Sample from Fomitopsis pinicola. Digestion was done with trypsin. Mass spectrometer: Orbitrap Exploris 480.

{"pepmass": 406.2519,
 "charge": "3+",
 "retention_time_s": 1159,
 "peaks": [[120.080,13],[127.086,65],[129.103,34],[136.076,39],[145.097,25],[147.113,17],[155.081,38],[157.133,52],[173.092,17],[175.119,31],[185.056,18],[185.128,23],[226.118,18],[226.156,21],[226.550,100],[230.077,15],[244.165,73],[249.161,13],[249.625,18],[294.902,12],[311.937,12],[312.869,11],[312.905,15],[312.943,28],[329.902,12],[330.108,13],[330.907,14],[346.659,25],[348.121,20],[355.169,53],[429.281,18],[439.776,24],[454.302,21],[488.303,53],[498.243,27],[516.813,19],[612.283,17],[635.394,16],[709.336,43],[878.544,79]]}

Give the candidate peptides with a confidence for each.
- IAGPPQAKPIPK | confident, 99%

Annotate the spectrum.
mz,ion
129.103,y1-H2O
147.113,y1
157.133,a2
185.128,b2
226.118,internal-AGP
226.156,y2-H2O
244.165,y2
439.776,y8^2
454.302,y4
488.303,y9^2
516.813,y10^2
878.544,y8